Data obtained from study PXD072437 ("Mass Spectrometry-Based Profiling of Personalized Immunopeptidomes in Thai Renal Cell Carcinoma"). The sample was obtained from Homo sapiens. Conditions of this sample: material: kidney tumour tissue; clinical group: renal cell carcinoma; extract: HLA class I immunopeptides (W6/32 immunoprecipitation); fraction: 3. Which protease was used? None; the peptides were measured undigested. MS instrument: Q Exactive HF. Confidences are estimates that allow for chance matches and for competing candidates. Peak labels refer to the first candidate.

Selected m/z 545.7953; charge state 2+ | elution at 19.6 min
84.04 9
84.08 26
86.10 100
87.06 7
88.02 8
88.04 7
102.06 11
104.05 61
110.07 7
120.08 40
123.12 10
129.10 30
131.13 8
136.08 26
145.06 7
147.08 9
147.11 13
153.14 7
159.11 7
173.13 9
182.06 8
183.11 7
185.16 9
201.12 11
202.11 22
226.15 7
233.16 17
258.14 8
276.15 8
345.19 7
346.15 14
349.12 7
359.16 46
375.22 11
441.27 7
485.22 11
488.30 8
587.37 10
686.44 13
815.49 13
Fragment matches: y1 147.11 | y2 276.15 | y3 375.22 | y4 488.30 | y5 587.37 | y6 686.44 | y7 815.49 | b2 145.06 | y1-H2O 129.10 | y2-H2O 258.14 | int. EVVL 441.27 | imm(E-H2O) 84.04 | imm(K-NH3) 84.08 | imm(L/I) 86.10 | imm(E) 102.06 | imm(M) 104.05
Rank 1: SGMEVVLVEK, 0.99
Modifications: none | Monoisotopic mass: 1089.5740 Da | Mass error: +1.9 ppm | Explained intensity: 52% | Cleavages seen: 8 of 9 | Protein: Doublecortin domain-containing protein 1 (DCDC1, M0R2J8) | Organism: Homo sapiens | Observed mass: 1089.576 Da